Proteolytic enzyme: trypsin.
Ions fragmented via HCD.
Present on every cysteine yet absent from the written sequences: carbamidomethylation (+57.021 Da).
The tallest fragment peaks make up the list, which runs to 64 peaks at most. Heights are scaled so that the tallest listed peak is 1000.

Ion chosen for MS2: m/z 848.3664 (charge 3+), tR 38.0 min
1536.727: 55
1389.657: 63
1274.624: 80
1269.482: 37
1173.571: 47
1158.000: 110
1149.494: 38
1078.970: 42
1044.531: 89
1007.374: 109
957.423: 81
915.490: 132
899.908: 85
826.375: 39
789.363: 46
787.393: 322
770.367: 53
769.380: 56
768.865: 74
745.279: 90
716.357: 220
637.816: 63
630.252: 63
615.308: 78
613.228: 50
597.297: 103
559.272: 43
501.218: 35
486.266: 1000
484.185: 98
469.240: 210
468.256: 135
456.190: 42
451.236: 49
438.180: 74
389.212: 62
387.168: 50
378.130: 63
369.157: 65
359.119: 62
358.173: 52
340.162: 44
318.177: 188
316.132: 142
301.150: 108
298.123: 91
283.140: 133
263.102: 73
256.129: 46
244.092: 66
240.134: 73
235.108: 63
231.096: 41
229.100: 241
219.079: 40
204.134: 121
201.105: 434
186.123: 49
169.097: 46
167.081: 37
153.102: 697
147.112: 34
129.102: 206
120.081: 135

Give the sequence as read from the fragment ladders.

Neutral mass 2542.077 Da (precursor m/z 848.3664, 3+).

For the y series, read from the C-terminus and start from water plus a proton (19.018):
y1 147.112: +128.094 = K
y2 204.134: +57.022 = G
y3 318.177: +114.043 = N
y4 389.212: +71.035 = A
y5 486.266: +97.054 = P
y6 615.308: +129.042 = E
y7 716.357: +101.049 = T
y8 787.393: +71.036 = A
y9 915.490: +128.097 = K
y10 1044.531: +129.041 = E
y11 1173.571: +129.040 = E
y12 1274.624: +101.053 = T
y13 1389.657: +115.033 = D
y14 1536.727: +147.070 = F
End of the y ladder to MH+: 1006.36 = a gap, left open

b ladder (N-terminus first), start = proton (1.007):
b2 229.100: +228.093 = possibly D + L/I, or E + V, or M + P, or N + N (order not shown)
b3 316.132: +87.032 = S
b4 387.168: +71.036 = A
b5 501.218: +114.050 = N
b6 630.252: +129.034 = E
b7 745.279: +115.027 = D
b9 1007.374: +262.095 = possibly D + F, or M + M (order not shown)
b11 1269.482: +262.108 = possibly D + F (order not shown)

Putting the steps together: [228.093]SANED[262.095]FDTEEKATEPANGK. This is not a full sequence.

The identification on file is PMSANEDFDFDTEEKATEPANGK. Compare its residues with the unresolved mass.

228.093: PM, 228.093 by calculation
262.095: FD, 262.095 by calculation
The peptide's calculated mass is 2542.081 Da.

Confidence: 99%
Fragment matches: {"120.081": "immonium F", "129.102": "y1-H2O", "147.112": "y1", "169.097": "int PA", "186.123": "y2-H2O", "201.105": "a2", "204.134": "y2", "219.079": "int MS", "229.100": "b2", "231.096": "int TE", "235.108": "int DF-CO", "244.092": "int NE", "263.102": "int DF", "283.140": "int PAN", "298.123": "b3-H2O", "301.150": "y3-NH3", "316.132": "b3", "318.177": "y3", "340.162": "int PANG", "359.119": "int NED", "369.157": "b4-H2O", "378.130": "int DFD", "387.168": "b4", "389.212": "y4", "469.240": "y5-NH3", "484.185": "b5-NH3", "486.266": "y5", "501.218": "b5", "597.297": "y6-H2O", "613.228": "b6-NH3", "615.308": "y6", "630.252": "b6", "637.816": "y12^2", "716.357": "y7", "745.279": "b7", "768.865": "y14^2", "769.380": "y8-H2O", "770.367": "y8-NH3", "787.393": "y8", "826.375": "y15^2", "899.908": "y16^2", "915.490": "y9", "957.423": "y17^2", "1007.374": "b9", "1044.531": "y10", "1078.970": "y19^2", "1149.494": "y21-NH3^2", "1158.000": "y21^2", "1173.571": "y11", "1269.482": "b11", "1274.624": "y12", "1389.657": "y13", "1536.727": "y14"}